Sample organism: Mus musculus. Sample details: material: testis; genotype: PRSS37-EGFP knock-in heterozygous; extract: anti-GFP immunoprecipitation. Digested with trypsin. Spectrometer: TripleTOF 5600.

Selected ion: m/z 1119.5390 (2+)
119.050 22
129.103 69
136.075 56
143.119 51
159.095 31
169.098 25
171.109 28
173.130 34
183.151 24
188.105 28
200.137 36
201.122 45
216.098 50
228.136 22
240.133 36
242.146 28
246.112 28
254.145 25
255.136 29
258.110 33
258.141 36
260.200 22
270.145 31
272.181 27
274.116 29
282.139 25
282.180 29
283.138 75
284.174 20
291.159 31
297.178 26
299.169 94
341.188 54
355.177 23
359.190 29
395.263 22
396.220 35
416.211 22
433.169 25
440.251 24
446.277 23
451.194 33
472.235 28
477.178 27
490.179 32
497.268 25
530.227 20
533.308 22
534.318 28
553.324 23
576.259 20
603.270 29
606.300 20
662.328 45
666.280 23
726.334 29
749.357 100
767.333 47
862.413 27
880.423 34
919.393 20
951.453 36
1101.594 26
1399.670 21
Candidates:
  SSTIYGTESYVVALTTNC[+57.0215]SGK - 90%
Modified residues: carbamidomethylation on C18
Calculated monoisotopic mass: 2237.0522 Da
Precursor error: +5.0 ppm
Intensity explained: 19%
Bond coverage: 7 of 20
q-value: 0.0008
Species: Mus musculus
Observed mass: 2237.063 Da
Identified fragments:
m/z 129.103: y1-18
m/z 136.075: Y immonium
m/z 258.110: b3-18
m/z 291.159: y3
m/z 451.194: y4
m/z 666.280: y6
m/z 767.333: y7
m/z 862.413: y8-18
m/z 880.423: y8
m/z 951.453: y9
m/z 1399.670: y13